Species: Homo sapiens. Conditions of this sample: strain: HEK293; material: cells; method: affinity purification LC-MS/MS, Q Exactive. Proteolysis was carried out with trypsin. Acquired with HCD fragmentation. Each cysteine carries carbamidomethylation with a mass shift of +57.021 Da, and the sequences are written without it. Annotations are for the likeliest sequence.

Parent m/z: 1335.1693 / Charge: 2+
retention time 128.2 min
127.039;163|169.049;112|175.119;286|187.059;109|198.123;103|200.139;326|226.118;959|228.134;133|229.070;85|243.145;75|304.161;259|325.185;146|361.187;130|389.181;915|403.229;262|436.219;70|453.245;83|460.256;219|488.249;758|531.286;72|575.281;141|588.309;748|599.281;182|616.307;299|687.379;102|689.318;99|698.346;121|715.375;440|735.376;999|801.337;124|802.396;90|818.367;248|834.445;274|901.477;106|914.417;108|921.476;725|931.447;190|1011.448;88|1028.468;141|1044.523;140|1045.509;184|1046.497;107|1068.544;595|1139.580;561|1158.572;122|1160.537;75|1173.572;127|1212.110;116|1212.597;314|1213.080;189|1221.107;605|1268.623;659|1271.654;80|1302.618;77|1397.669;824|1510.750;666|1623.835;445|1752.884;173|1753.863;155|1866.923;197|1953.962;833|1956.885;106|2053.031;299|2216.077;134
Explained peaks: 175.119 [y1], 198.123 [int PQ-CO], 200.139 [a2], 226.118 [int PQ], 228.134 [b2], 304.161 [y2], 325.185 [b3], 389.181 [int PQY], 403.229 [y3], 436.219 [b4-NH3], 453.245 [b4], 488.249 [int PQYV], 531.286 [y4], 575.281 [int PQYVS], 588.309 [y5], 599.281 [b5-NH3], 616.307 [b5], 687.379 [a6], 698.346 [b6-NH3], 715.375 [b6], 735.376 [y6], 834.445 [y7], 921.476 [y8], 1028.468 [b9-NH3], 1068.544 [y9], 1139.580 [y10], 1158.572 [b10], 1212.597 [y21-NH3 2+], 1221.107 [y21 2+], 1268.623 [y11], 1271.654 [b11], 1397.669 [y12], 1510.750 [y13], 1623.835 [y14], 1752.884 [y15], 1866.923 [y16], 1953.962 [y17], 2053.031 [y18], 2216.077 [y19]
Matches:
#1 NLPQYVSNELLEEAFSVFGQVER picked at isotope +1 - 0.90
Modifications: none
Molecular formula: C120H182N30O39
Calculated monoisotopic mass: 2667.3180 Da
Matched intensity: 82%
Backbone bonds with an ion: 21 of 22
Precursor neutral mass: 2668.324 Da (M+1 peak)
Order taken from the database: N1-L2